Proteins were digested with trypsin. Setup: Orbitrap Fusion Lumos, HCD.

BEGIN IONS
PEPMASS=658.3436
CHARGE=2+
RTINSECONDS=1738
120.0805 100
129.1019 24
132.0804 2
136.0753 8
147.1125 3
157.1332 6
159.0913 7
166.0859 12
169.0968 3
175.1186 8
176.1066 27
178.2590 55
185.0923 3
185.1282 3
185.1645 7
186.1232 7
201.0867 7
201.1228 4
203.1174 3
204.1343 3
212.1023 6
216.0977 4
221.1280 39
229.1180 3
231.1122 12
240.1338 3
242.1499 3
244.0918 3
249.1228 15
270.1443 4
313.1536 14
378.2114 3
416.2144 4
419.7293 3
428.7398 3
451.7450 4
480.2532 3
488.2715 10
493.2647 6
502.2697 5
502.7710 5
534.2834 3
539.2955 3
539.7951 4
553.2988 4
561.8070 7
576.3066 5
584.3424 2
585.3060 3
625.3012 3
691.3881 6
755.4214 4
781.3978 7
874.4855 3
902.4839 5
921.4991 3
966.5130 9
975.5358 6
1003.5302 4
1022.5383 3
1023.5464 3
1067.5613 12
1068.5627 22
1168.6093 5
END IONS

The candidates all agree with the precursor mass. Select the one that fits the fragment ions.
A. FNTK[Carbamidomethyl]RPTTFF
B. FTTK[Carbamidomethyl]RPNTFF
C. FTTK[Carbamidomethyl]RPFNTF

Answer: B

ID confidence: fairly high
Annotation: 120.08 -> imm. F, 221.13 -> a2, 249.12 -> b2, 313.15 -> y2, 166.09 -> y1, 231.11 -> b2-H2O, 1067.56 -> y8, 966.51 -> y7, 781.40 -> y6, 975.54 -> a8, 691.39 -> b5, 493.26 -> b8-H2O^2+, 212.10 -> internal PN, 902.48 -> b7, 502.77 -> b8^2+ 13C, 1168.61 -> y9, 502.27 -> b8^2+, 451.75 -> b7^2+, 216.10 -> internal NT, 1003.53 -> b8, 874.49 -> a7, 625.30 -> y5, 534.28 -> y8^2+